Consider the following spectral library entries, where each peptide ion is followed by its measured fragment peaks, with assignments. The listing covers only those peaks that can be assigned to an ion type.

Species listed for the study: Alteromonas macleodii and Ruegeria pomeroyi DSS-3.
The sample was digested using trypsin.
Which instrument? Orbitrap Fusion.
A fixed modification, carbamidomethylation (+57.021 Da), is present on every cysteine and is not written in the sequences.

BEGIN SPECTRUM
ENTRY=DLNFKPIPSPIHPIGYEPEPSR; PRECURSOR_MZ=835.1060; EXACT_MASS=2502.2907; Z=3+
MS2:
175.119 | 29.4 <y1>
201.123 | 31.6 <a2>
229.118 | 27.7 <b2>
343.160 | 56.6 <b3>
359.203 | 23.0 <y3>
395.230 | 7.9 <int(PIPS)>
462.236 | 7.9 <a4>
490.229 | 21.2 <b4>
532.285 | 14.7 <int(PSPIH)>
572.785 | 12.0 <y10^2>
585.298 | 33.3 <y5>
632.306 | 14.2 <y11-H2O^2>
641.314 | 15.2 <y11^2>
746.381 | 15.7 <y13^2>
828.459 | 11.6 <b7>
838.423 | 38.6 <y15^2>
934.422 | 33.0 <y8>
943.493 | 36.4 <y17^2>
1007.543 | 10.0 <y18^2>
1047.507 | 8.8 <y9>
1144.561 | 100.0 <y10>
1222.688 | 20.4 <b11>
1281.613 | 12.5 <y11>
1675.855 | 9.2 <y15>
END SPECTRUM
Certainty: 0.99

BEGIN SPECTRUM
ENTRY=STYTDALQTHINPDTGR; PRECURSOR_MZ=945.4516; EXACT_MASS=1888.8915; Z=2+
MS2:
175.118 | 47.7 <y1>
232.141 | 6.3 <y2>
265.119 | 6.3 <int(TY)>
288.120 | 19.1 <int(TDA)>
333.187 | 100.0 <y3>
334.140 | 10.9 <b3-H2O>
380.146 | 9.7 <int(YTD)>
451.180 | 6.9 <int(YTDA)>
453.201 | 7.0 <b4>
545.267 | 50.0 <y5>
621.253 | 20.4 <b6-H2O>
639.264 | 7.2 <b6>
659.310 | 68.5 <y6>
661.841 | 12.0 <y12^2>
772.387 | 42.3 <y7>
909.448 | 52.6 <y8>
936.942 | 24.9 <precursor-NH3^2>
1010.499 | 62.3 <y9>
1121.536 | 24.7 <y10-NH3>
1138.568 | 48.4 <y10>
1231.587 | 8.5 <b11>
1251.640 | 28.6 <y11>
1322.668 | 11.4 <y12>
1437.702 | 33.4 <y13>
1538.765 | 10.0 <y14>
END SPECTRUM
Certainty: 0.99